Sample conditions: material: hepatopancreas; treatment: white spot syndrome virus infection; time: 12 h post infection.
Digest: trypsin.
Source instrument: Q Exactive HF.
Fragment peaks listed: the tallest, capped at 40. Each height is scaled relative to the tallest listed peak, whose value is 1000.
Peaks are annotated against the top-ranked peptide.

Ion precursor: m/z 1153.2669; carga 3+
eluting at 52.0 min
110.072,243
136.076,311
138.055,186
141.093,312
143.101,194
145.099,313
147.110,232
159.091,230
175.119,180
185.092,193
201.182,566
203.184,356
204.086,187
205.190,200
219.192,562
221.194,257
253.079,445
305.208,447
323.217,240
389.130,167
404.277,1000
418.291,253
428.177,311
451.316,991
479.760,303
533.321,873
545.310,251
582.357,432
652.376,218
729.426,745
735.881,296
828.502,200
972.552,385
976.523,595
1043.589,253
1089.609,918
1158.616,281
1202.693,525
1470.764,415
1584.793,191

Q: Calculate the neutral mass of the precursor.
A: A neutral mass of 3456.779 Da follows from (m/z − 1.00728) × 3.

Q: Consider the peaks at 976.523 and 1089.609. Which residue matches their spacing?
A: The gap is 113.086, which matches leucine or isoleucine (L/I), residue mass 113.084.

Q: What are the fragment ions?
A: 451.316 = y(1), 582.357 = y(2), 729.426 = y(3), 828.502 = y(4), 972.552 = y(6), 1043.589 = y(7), 1158.616 = y(8), 1470.764 = y(11), 735.881 = y(11)^2, 1584.793 = y(12), 404.277 = b(1), 533.321 = b(2), 976.523 = b(7), 1089.609 = b(8), 1202.693 = b(9), 185.092 = internal PS, 389.130 = internal TDDG, 428.177 = internal PSQD

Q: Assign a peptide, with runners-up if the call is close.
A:
1. (itraq8)-VEPSTSAIITDDGIGINPSQDAGSVFMK(itraq8) - 0.99